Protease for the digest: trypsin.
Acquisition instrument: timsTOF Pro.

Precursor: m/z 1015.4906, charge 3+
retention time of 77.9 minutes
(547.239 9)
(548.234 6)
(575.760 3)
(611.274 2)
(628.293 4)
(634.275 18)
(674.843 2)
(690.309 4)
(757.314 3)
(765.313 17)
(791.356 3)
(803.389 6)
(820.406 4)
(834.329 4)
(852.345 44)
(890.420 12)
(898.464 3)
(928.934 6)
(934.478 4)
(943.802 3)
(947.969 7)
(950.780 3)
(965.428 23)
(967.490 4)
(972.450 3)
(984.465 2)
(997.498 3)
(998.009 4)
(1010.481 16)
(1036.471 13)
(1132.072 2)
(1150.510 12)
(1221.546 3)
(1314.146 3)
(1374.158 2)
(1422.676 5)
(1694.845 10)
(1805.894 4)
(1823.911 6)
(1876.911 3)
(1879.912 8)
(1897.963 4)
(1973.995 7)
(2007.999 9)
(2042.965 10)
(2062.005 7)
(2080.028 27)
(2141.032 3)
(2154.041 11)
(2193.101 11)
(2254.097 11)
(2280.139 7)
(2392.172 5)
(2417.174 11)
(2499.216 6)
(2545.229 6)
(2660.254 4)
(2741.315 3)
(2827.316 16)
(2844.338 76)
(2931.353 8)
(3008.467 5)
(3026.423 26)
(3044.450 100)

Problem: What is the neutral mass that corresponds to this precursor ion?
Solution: 3043.450 Da, i.e. (m/z − 1.00728) × 3.

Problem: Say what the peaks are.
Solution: 547.24 y4, 634.28 y5 +S, 765.31 y6 +M, 852.35 y7 +S, 965.43 y8 +L, 1036.47 y9 +A, 1150.51 y10 +N, 575.76 y10 2+, 1221.55 y11 +A, 611.27 y11 2+, 928.93 y16 2+, 2254.10 y20, 2417.17 y21 +Y, 2545.23 y22 +Q, 2660.25 y23 +D, 1374.16 y24 2+ +S, 2844.34 y25 +P, 1422.68 y25 2+, 2931.35 y26 +S, 628.29 b6, 791.36 b7 +Y, 890.42 b8 +V, 1694.85 b15, 1823.91 b16 +E, 947.97 b17 2+ +A, 2080.03 b19 +NA, 2193.10 b20 +L, 2280.14 b21 +S, 2741.32 b25, 834.33 y7-H2O, 984.47 y17-NH3 2+, 2827.32 y25-NH3, 1805.89 b16-H2O, 1876.91 b17-H2O, 2062.01 b19-H2O, 1132.07 b21-NH3 2+, 3044.45 precursor, 690.31 int(PSDQYV)

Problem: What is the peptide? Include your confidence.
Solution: LSPSDQYVLGKPVYFEANALSMSQDER 99%

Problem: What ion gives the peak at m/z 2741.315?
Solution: For m/z 2741.315, the assignment is b25: the first 25 residues (LSPSDQYVLGKPVYFEANALSMSQD), charge 1+.

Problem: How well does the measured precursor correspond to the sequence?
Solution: Calc. m/z 1015.4938, error -3.2 ppm.

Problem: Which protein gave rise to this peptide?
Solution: Zona pellucida sperm-binding protein 3 (zp3d.2, A0A8C9Y464, Sander lucioperca), residues 241 to 267.

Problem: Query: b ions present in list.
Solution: b6, b7, b8, b15, b16, b17, b19, b20, b21 and b25.